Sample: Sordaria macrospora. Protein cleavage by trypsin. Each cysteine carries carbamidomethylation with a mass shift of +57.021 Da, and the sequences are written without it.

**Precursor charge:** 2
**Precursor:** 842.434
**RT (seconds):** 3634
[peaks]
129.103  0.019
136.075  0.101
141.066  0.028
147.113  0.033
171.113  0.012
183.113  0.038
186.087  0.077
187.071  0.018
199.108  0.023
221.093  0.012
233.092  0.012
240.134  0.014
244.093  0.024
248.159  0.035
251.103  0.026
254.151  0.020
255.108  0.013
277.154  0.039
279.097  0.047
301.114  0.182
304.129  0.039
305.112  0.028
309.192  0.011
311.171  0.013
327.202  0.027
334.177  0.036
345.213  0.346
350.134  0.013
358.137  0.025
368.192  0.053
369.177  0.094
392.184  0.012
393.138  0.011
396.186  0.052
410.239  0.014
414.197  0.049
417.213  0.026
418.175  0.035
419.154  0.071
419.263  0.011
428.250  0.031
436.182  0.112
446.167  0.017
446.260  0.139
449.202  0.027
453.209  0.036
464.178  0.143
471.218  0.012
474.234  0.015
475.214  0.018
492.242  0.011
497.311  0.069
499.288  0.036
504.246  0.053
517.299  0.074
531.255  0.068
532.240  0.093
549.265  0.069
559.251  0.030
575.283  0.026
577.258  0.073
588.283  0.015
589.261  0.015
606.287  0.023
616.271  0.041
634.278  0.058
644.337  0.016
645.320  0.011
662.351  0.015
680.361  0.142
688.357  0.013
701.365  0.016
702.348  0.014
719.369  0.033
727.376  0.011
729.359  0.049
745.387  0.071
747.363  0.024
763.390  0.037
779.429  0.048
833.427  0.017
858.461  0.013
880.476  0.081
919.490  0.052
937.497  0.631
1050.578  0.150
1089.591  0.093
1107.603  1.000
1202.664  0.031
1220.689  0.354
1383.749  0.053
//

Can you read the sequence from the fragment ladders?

Precursor m/z 842.434 at 2+ works out to 1682.853 Da neutral mass.

We read the y series from the C-terminus, starting from water plus a proton (19.018):
y1 147.113: +128.095 = K
y2 248.159: +101.046 = T
y3 345.213: +97.054 = P
y4 446.260: +101.047 = T
y5 517.299: +71.039 = A
y6 680.361: +163.062 = Y
y7 779.429: +99.068 = V
y8 880.476: +101.047 = T
y9 937.497: +57.021 = G
y10 1050.578: +113.081 = L/I
y11 1107.603: +57.025 = G
y12 1220.689: +113.086 = L/I
y13 1383.749: +163.060 = Y
The gap from the last y ion to the whole peptide (MH+) is 300.11, which corresponds to a mass that would fit H + Y, or N + W

b series (read from the N-terminus; start 1.007, a proton):
b? 186.087: +185.080 = a mass that would fit A + N, or G + Q
b? 301.114: +115.027 = D
b? 464.178: +163.064 = Y
b? 577.258: +113.080 = L/I
b? 634.278: +57.020 = G
b? 747.363: +113.085 = L/I

From these steps alone: {185.080}DYLGLGTVYATPTK. Leu and Ile weigh the same, so both are written L.

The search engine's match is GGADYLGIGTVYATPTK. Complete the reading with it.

185.080 = GGA (calculated 185.080)
Its calculated mass is 1682.852 Da, and the precursor gives 1682.853.

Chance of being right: 99%
Fragment ions:
147.113 → y1
248.159 → y2
345.213 → y3
446.260 → y4
517.299 → y5
680.361 → y6
779.429 → y7
880.476 → y8
937.497 → y9
1050.578 → y10
1107.603 → y11
1220.689 → y12
1383.749 → y13
186.087 → b3
301.114 → b4
464.178 → b5
577.258 → b6
634.278 → b7
747.363 → b8
129.103 → y1-H2O
327.202 → y3-H2O
428.250 → y4-H2O
499.288 → y5-H2O
662.351 → y6-H2O
919.490 → y9-H2O
1089.591 → y11-H2O
446.167 → b5-H2O
559.251 → b6-H2O
616.271 → b7-H2O
729.359 → b8-H2O
436.182 → a5
549.265 → a6
606.287 → a7
719.369 → a8
833.427 → p-H2O++
171.113 → internal LG
187.071 → internal AD
199.108 → internal TP
244.093 → internal GAD
251.103 → internal DY-CO
277.154 → internal YL
279.097 → internal DY
334.177 → internal YLG
350.134 → internal ADY
392.184 → internal DYL
449.202 → internal DYLG
136.075 → Imm-Y